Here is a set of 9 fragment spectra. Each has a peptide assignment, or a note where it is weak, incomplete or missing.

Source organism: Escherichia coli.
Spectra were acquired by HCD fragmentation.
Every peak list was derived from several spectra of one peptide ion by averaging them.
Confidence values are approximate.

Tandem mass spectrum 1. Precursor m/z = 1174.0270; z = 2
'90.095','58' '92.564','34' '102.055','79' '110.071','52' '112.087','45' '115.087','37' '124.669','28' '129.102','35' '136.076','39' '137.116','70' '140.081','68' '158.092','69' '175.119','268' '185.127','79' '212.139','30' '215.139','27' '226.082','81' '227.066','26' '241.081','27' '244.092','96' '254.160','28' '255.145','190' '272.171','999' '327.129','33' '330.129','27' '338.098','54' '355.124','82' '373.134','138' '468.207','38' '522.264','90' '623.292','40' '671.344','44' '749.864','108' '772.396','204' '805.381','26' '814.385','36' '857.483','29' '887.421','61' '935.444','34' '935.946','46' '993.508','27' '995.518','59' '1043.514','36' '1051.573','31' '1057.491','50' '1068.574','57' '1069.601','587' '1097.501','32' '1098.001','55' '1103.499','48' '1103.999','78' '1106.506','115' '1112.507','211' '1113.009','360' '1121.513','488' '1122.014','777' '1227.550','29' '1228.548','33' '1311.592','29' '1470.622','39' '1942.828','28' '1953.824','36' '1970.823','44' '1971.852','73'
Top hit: ENELEEAVM[Carbamidomethyl]SDRDTGAAAEPR
Confidence in the match: 80%
Runners-up: anything else (prob. 20%)
Peak assignments: 102.055 = a1, 112.087 = immonium R-NH3, 158.092 = y1-NH3, 175.119 = y1, 226.082 = b2-H2O, 227.066 = b2-NH3, 244.092 = b2, 254.160 = y2-H2O, 255.145 = y2-NH3, 272.171 = y2, 330.129 = internal-EEA, 355.124 = b3-H2O, 373.134 = b3, 468.207 = b4-H2O, 522.264 = y10^2, 623.292 = y12^2, 671.344 = y7, 772.396 = y8, 887.421 = y9, 1043.514 = y10, 1228.548 = y12-NH3

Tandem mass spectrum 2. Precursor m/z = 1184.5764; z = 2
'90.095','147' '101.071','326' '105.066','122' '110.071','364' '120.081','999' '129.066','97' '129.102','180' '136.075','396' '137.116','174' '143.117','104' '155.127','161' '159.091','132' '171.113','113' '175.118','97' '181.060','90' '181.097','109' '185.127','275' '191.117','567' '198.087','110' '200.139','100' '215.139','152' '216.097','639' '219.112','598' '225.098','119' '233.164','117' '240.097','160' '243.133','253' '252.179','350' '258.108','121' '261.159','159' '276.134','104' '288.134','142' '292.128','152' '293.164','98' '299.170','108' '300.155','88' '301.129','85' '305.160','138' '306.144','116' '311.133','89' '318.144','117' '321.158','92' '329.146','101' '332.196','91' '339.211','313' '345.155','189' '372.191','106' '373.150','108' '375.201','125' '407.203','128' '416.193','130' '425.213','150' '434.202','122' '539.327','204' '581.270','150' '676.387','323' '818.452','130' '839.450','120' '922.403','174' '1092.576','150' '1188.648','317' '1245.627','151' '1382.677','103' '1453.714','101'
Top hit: AFSQFLN[Deamidated]LANTAEQYHSISPK[Deamidated]
Confidence in the match: 25%
Runners-up: AFSQFLNLAN[Deamidated]TAEQYHSISPK[Deamidated] (prob. 20%); AFSQFLNLANTAEQ[Deamidated]YHSISPK[Deamidated] (prob. 15%); anything else (prob. 40%)
Positional isomers that this scan does not fully resolve.
Peak assignments for the leading candidate: 101.071 = immonium Q, 110.071 = immonium H, 120.081 = immonium F, 136.075 = immonium Y, 191.117 = a2, 219.112 = b2, 288.134 = b3-H2O, 299.170 = internal-LAN, 300.155 = internal-N[Deamidated]LA, 306.144 = b3, 311.133 = internal-AEQ-H2O, 329.146 = internal-AEQ, 416.193 = b4-H2O, 425.213 = internal-HSIS, 434.202 = b4, 581.270 = b5

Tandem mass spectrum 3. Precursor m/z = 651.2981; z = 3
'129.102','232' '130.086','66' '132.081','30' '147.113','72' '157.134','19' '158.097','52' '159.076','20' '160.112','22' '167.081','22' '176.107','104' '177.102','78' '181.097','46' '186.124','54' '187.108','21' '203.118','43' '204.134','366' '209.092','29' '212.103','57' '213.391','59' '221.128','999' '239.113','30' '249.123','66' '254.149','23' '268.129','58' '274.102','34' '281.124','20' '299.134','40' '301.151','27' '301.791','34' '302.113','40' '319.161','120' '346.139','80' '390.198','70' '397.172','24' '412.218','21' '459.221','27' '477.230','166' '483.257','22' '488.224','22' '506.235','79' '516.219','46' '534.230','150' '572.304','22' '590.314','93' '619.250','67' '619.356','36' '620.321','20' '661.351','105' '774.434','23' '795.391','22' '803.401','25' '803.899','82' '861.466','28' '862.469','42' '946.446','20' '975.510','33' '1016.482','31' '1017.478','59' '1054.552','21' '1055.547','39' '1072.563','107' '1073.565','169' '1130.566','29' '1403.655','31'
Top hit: TFDTPTH[Phospho]PNSLALSADGK
Confidence in the match: 99%
Species: Escherichia coli
Peak assignments: 129.102 = y1-H2O, 130.086 = y1-NH3, 147.113 = y1, 159.076 = internal-SA, 186.124 = y2-H2O, 187.108 = y2-NH3, 204.134 = y2, 212.103 = internal-PN, 221.128 = a2, 249.123 = b2, 274.102 = internal-SAD, 281.124 = internal-PNS-H2O, 299.134 = internal-PNS, 301.151 = y3-H2O, 319.161 = y3, 346.139 = b3-H2O, 390.198 = y4, 412.218 = internal-PNSL, 459.221 = y5-H2O, 477.230 = y5, 483.257 = internal-PNSLA, 572.304 = y6-H2O, 590.314 = y6, 661.351 = y7, 774.434 = y8, 861.466 = y9, 975.510 = y10, 1054.552 = y11-H2O, 1072.563 = y11

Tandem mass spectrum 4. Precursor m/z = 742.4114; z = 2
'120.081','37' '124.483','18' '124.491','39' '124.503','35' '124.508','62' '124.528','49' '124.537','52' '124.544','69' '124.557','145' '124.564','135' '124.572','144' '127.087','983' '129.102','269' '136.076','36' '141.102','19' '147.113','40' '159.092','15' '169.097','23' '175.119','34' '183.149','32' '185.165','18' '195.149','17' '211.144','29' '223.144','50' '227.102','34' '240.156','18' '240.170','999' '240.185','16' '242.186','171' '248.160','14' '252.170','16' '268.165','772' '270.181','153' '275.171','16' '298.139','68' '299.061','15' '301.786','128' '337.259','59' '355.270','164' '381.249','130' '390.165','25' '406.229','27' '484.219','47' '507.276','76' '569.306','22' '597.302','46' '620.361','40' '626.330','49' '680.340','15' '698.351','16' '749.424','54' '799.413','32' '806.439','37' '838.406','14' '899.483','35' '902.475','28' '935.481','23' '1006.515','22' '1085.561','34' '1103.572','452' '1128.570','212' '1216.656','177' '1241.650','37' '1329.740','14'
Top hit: [Carbamidomethyl]-PILPAEWLTSATK
Confidence in the match: 99%
Species: Escherichia coli
Peak assignments: 127.087 = a1, 129.102 = y1-H2O, 141.102 = internal-PA-CO, 147.113 = y1, 159.092 = immonium W, 169.097 = internal-PA, 183.149 = internal-LP-CO, 211.144 = internal-LP, 240.170 = a2, 248.160 = y2, 268.165 = b2, 298.139 = internal-PAE, 381.249 = b3, 406.229 = y4, 484.219 = internal-PAEW, 507.276 = y5, 597.302 = internal-PAEWL, 620.361 = y6, 698.351 = internal-PAEWLT, 806.439 = y7, 935.481 = y8, 1006.515 = y9, 1085.561 = y10-H2O, 1103.572 = y10, 1216.656 = y11, 1329.740 = y12

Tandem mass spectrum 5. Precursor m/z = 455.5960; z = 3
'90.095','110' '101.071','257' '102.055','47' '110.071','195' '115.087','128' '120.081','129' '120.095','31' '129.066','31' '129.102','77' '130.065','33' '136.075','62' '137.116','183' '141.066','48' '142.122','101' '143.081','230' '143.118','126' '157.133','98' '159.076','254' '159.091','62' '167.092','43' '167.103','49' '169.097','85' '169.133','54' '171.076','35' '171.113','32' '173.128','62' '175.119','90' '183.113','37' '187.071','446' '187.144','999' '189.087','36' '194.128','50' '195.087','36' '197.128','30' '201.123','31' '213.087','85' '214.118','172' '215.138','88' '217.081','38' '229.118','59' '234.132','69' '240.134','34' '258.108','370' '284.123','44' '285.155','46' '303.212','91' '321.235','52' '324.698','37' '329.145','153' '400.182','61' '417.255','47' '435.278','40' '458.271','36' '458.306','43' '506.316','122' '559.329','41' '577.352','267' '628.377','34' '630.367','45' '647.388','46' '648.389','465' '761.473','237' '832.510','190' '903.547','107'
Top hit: TLDAAAALAAANK[Label:13C(6)15N(2)]R
Confidence in the match: 60%
Runners-up: anything else (prob. 40%)
Peak assignments: 175.119 = y1, 187.144 = a2, 197.128 = b2-H2O, 215.138 = b2

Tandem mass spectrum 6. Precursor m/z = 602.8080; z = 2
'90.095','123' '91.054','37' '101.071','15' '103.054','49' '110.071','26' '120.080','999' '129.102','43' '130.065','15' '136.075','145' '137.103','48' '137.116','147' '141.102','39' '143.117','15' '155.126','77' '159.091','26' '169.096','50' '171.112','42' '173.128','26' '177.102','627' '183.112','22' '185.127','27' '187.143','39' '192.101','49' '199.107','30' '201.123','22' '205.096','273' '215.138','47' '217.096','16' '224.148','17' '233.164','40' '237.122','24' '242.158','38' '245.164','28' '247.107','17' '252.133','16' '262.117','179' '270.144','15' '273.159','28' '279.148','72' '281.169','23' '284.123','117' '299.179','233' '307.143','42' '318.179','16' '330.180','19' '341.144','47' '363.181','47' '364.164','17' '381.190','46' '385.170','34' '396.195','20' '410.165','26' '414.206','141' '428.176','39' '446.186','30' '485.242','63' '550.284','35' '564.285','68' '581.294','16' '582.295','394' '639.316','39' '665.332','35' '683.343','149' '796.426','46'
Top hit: GFGFITPADGSK[Label:13C(6)15N(2)]
Confidence in the match: 99%
Species: Escherichia coli
Peak assignments: 120.080 = immonium F, 137.116 = y1-H2O, 141.102 = internal-PA-CO, 155.126 = y1, 169.096 = internal-PA, 171.112 = internal-TP-CO, 177.102 = a2, 187.143 = internal-IT-CO, 199.107 = internal-TP, 205.096 = b2, 215.138 = internal-IT, 224.148 = y2-H2O, 242.158 = y2, 252.133 = internal-TPA-H2O, 262.117 = b3, 270.144 = internal-TPA, 281.169 = y3-H2O, 284.123 = internal-PAD, 299.179 = y3, 318.179 = internal-GFI, 341.144 = internal-PADG, 385.170 = internal-TPAD, 396.195 = y4-H2O, 414.206 = y4, 428.176 = internal-PADGS, 485.242 = y5, 564.285 = y6-H2O, 582.295 = y6, 665.332 = y7-H2O, 683.343 = y7, 796.426 = y8

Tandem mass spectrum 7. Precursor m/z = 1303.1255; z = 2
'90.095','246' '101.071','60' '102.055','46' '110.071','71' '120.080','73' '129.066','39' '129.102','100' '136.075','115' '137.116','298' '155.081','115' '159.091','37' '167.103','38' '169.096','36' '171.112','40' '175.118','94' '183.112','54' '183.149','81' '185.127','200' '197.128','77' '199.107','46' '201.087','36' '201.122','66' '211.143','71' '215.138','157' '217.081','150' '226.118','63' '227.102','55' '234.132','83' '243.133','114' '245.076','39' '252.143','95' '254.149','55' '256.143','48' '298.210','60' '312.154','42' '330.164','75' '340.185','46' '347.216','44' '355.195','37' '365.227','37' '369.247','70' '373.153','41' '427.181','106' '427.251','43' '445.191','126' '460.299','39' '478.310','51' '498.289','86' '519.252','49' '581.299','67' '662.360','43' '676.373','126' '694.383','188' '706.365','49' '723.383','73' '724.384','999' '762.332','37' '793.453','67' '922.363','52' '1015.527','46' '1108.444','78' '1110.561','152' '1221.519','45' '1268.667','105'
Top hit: TDLDK[Deamidated]LVIEMETN[Deamidated]GTIDPEEAIR[Deamidated]
Confidence in the match: 60%
Runners-up: anything else (prob. 40%)
Peak assignments: 102.055 = immonium E, 217.081 = b2, 312.154 = b3-H2O, 330.164 = b3, 427.181 = b4-H2O, 445.191 = b4

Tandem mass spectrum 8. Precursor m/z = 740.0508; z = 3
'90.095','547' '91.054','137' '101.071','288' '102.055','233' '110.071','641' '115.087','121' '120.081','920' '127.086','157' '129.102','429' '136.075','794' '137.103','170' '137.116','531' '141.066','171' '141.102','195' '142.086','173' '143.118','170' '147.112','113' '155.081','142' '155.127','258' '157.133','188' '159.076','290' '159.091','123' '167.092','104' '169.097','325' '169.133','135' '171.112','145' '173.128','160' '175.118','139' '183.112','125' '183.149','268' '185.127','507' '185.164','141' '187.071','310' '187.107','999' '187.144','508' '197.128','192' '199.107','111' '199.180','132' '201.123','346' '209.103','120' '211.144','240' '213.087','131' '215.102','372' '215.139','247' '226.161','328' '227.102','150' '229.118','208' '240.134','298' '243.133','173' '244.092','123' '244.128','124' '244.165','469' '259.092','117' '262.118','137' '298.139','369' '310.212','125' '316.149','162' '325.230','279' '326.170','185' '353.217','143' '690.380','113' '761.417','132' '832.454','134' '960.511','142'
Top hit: DAYDVLIVGSGPAGAAAAIYSAR[Label:13C(6)15N(4)]
Confidence in the match: 90%
Species: Escherichia coli
Peak assignments: 136.075 = immonium Y, 159.076 = a2, 185.127 = y1, 187.071 = b2, 326.170 = y3-NH3, 690.380 = y6, 761.417 = y7, 832.454 = y8, 960.511 = y10

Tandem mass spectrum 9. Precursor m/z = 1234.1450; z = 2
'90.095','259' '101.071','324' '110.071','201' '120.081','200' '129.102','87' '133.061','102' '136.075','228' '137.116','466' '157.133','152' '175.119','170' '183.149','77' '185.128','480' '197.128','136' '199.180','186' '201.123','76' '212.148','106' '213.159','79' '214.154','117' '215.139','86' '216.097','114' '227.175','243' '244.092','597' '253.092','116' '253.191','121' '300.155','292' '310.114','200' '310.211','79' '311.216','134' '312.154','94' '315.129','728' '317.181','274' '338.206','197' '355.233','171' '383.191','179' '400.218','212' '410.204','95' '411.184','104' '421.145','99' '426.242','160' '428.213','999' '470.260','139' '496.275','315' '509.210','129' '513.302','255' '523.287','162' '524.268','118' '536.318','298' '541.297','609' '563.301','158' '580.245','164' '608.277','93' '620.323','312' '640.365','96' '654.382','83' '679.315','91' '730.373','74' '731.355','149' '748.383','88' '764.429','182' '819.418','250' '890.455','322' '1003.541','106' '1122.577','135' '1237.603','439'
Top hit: IADQLIVGGGIAN[Deamidated]TFIAAQGHDVGK[Deamidated]
Confidence in the match: 30%
Runners-up: IADQLIVGGGIANTFIAAQ[Deamidated]GHDVGK[Deamidated] (prob. 25%); anything else (prob. 45%)
Positional isomers that this scan does not fully resolve.
Peak assignments for the leading candidate: 101.071 = immonium Q, 110.071 = immonium H, 120.081 = immonium F, 157.133 = a2, 185.128 = b2, 300.155 = b3, 310.114 = internal-GHD, 315.129 = internal-ADQ, 355.233 = internal-QLI, 400.218 = a4, 410.204 = b4-H2O, 411.184 = b4-NH3, 428.213 = b4, 470.260 = internal-DQLI, 513.302 = a5, 523.287 = b5-H2O, 524.268 = b5-NH3, 541.297 = b5, 654.382 = b6